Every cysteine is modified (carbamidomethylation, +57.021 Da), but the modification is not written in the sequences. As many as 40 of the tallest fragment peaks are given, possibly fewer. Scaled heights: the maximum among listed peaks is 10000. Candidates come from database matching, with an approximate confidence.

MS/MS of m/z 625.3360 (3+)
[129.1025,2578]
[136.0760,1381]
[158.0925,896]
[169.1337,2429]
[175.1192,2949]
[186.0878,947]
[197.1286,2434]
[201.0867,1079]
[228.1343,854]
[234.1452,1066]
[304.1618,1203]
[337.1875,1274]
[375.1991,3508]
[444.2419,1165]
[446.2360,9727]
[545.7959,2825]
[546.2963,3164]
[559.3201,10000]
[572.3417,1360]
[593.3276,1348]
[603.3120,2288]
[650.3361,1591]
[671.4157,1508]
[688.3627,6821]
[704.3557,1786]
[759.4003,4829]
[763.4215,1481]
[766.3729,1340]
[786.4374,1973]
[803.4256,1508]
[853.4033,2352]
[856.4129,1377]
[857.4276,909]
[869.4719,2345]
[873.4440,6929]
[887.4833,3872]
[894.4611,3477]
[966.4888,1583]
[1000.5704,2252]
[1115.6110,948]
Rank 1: KTTLQVDTLNAELAAER picked at isotope +1
Certainty: 90%
Next best: none in contention
Mods: none
Chemical formula: C79H137N23O29
Monoisotopic mass: 1871.9953 Da
Protein match: Myosin-10 (MYH10, P35580)
Residues: 1761-1777
Taxon: Homo sapiens
Annotated peaks: 158.0925: y1-NH3; 175.1192: y1; 186.0878: internal NA; 201.0867: internal AE; 228.1343: internal QV; 304.1618: y2; 375.1991: y3; 444.2419: b8(2+); 446.2360: y4; 559.3201: y5; 572.3417: b5; 593.3276: b11(2+); 671.4157: b6; 688.3627: y6; 759.4003: y7; 786.4374: b7; 856.4129: y8-NH3; 869.4719: b8-H2O; 873.4440: y8; 887.4833: b8; 1000.5704: b9

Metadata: Sample species: Homo sapiens. Digestion protease: trypsin. The spectra were recorded with HCD fragmentation.